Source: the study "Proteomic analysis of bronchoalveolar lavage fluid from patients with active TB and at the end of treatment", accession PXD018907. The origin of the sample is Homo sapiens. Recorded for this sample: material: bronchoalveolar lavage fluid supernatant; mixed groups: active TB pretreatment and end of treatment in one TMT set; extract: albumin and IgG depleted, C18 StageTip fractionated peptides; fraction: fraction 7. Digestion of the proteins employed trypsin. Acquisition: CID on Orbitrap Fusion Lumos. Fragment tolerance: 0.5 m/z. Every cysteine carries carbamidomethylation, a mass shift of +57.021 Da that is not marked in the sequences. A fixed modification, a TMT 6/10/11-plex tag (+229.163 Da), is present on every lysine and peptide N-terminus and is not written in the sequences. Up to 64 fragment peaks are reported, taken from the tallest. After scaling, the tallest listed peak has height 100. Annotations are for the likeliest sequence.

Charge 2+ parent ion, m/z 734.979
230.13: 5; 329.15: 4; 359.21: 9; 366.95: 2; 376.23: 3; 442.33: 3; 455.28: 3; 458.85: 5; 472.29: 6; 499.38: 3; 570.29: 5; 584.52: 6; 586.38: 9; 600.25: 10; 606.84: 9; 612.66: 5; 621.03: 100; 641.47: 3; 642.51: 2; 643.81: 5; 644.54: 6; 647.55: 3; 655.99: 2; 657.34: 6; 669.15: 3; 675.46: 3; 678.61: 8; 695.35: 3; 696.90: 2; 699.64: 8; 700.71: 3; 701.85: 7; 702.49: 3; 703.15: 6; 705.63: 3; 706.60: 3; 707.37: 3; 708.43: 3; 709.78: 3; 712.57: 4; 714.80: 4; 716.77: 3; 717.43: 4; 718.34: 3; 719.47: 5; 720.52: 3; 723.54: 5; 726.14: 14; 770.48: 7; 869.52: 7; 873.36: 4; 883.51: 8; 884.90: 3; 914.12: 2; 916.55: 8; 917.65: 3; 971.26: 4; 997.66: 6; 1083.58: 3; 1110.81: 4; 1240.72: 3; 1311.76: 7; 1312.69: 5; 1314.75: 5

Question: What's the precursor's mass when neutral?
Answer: 1467.943 Da [(m/z − 1.00728) × 2].

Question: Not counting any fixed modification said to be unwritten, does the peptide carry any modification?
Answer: No, none to report.

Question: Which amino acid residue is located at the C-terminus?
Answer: L/I, that is, leucine or isoleucine.

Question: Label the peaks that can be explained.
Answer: 359.21 b1 | 472.29 b2 | 499.38 y7++ | 586.38 y3 | 600.25 b3 | 621.03 b7++ | 657.34 b4 | 726.14 parent-H2O++ | 770.48 b5 | 869.52 y6 | 883.51 b6 | 997.66 y7 | 1110.81 y8 | 1240.72 b7

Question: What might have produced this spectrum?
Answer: ELQGLLKPL (99%)

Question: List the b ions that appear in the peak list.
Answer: b1, b2, b3, b4, b5, b6 and b7.

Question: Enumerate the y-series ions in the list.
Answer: y3, y6, y7 and y8.

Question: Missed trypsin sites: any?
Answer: Missed cleavages: none.